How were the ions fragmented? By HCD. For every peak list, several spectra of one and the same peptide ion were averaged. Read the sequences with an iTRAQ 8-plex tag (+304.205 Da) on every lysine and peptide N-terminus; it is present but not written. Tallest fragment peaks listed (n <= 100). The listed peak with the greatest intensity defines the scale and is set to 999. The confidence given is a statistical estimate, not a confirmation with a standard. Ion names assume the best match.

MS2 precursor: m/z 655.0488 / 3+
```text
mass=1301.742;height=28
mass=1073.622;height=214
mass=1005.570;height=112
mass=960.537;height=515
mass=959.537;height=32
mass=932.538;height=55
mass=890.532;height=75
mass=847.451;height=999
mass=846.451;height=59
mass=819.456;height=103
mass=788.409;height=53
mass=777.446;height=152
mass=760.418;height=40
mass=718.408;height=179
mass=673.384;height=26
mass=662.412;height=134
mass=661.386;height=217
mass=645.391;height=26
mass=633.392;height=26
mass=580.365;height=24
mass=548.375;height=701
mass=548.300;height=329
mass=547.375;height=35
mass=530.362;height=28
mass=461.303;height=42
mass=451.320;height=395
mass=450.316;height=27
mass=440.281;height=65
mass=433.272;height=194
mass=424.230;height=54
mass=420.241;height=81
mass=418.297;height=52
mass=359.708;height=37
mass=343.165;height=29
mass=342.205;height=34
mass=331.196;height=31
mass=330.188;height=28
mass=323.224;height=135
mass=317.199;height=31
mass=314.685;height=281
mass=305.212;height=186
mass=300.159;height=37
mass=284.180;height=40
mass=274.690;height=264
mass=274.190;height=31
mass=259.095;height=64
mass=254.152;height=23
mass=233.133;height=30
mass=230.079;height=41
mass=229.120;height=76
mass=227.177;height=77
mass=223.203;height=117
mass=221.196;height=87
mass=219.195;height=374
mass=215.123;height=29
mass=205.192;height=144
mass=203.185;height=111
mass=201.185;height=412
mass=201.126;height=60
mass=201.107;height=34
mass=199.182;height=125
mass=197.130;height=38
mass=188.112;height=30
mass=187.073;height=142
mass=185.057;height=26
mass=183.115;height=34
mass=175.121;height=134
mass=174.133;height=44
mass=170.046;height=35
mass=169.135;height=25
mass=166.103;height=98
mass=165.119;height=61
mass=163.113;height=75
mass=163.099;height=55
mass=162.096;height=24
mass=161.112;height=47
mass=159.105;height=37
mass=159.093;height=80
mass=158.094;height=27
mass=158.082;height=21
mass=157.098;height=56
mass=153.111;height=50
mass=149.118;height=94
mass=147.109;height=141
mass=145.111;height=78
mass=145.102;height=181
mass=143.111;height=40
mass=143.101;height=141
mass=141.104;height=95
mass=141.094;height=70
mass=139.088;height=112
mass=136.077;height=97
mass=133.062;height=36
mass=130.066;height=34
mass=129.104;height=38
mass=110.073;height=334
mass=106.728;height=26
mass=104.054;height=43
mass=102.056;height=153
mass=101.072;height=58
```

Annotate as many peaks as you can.
451.320 y1; 548.375 y2; 274.690 y2 2+; 662.412 y3; 777.446 y4; 890.532 y5; 433.272 b1; 548.300 b2; 661.386 b3; 718.408 b4; 847.451 b5; 960.537 b6; 1073.622 b7; 1301.742 b9; 530.362 y2-H2O; 645.391 y3-NH3; 760.418 y4-NH3; 633.392 a3; 819.456 a5; 932.538 a6; 187.073 int GE; 199.182 int IL-CO; 201.126 int DI-CO; 227.177 int IL; 229.120 int DI; 230.079 int DN; 300.159 int IGE; 342.205 int LID; 343.165 int IDN; 101.072 Imm-Q; 102.056 Imm-E; 305.212 cleaved tag

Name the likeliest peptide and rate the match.
QDIGEILIDNPK, probability 0.99

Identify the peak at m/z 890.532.
That peak, m/z 890.532, is y5: the last 5 residues (IDNPK), charge 1+.

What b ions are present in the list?
b1, b2, b3, b4, b5, b6, b7 and b9.

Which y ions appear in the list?
y1, y2, y3, y4 and y5.